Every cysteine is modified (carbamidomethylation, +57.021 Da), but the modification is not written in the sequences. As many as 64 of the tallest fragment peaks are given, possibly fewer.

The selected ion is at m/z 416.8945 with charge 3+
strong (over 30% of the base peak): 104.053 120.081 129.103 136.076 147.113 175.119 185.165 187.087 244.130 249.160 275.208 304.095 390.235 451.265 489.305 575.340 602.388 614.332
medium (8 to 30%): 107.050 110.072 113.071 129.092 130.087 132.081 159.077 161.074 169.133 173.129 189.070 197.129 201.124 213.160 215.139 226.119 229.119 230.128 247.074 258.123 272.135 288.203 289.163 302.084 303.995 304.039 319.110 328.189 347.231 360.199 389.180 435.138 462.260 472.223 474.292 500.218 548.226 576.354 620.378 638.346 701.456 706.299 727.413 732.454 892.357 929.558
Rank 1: MGMDLVIVDKK
Posterior probability: 99%
Elemental formula: C54H97N13O16S2; Precursor mass error: -0.1 ppm; Bond coverage: 8 of 10; Organism: Helicobacter cinaedi; Residues the ladder does not order: M1-G2, M3-D4
Annotation:
  104.053 immonium M
  129.103 y1-H2O
  130.087 y1-NH3
  147.113 y1
  161.074 a2
  189.070 b2
  275.208 y2
  304.095 int(GMD)
  328.189 int(DLV)
  390.235 y3
  435.138 b4
  489.305 y4
  548.226 b5
  602.388 y5
  701.456 y6

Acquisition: The sample under study is from Helicobacter cinaedi CCUG 18818 = ATCC BAA-847. Experimental condition: strain: ATCC BAA-847. Proteins were cut into peptides with trypsin. The measurements were made on Q Exactive HF.